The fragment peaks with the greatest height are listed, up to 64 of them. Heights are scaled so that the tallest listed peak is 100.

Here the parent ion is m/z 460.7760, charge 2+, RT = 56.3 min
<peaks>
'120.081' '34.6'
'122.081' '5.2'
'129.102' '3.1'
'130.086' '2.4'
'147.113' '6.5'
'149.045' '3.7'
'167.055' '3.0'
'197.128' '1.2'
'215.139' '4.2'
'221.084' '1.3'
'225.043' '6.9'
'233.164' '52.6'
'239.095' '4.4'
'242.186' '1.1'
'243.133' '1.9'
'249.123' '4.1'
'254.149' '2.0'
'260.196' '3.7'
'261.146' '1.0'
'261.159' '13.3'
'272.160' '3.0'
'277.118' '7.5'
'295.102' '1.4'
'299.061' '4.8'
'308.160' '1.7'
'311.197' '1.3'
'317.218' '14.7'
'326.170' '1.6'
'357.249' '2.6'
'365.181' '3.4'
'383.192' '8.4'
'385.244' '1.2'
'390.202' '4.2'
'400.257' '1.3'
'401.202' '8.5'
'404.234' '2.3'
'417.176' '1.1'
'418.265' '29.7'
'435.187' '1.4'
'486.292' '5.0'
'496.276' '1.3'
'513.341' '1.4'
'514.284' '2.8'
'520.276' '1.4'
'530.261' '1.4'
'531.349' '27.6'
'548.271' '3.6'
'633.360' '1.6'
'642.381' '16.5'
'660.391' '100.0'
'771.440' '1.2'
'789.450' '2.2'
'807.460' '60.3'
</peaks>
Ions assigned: 120.081 = F immonium, 129.102 = y1-H2O, 130.086 = y1-NH3, 147.113 = y1, 197.128 = int. IT-H2O, 215.139 = int. IT, 233.164 = a2, 242.186 = y2-H2O, 243.133 = int. EI, 249.123 = int. FE-CO, 254.149 = int. ITG-H2O, 260.196 = y2, 261.159 = b2, 272.160 = int. ITG, 277.118 = int. FE, 317.218 = y3, 385.244 = int. ITGL, 390.202 = b3, 400.257 = y4-H2O, 401.202 = int. EITG, 404.234 = y7++, 418.265 = y4, 513.341 = y5-H2O, 531.349 = y5, 642.381 = y6-H2O, 660.391 = y6, 789.450 = y7-H2O, 807.460 = y7
Proposed sequence: LFEITGLK (high)
Chemical formula: C44H73N9O12 | Mass error: -0.5 ppm | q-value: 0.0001 | Protein match: Anti-sigma-B factor antagonist (rsbV, P66837) | Species: Staphylococcus aureus | Observed mass: 919.537 Da | Residues the ladder does not order: none

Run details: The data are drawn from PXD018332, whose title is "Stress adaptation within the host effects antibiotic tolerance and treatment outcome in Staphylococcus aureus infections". This one is from Staphylococcus aureus. Insoluble protein fraction digested with trypsin by microwave-assisted digestion (60°C, 30 min), dried, dissolved in 0.1% formic acid; nanoAcquity UPLC coupled to Q Exactive, HCD fragmentation. Conditions of this sample: extract: insoluble protein fraction, trypsin digest. Protease used: trypsin. Acquired on Q Exactive.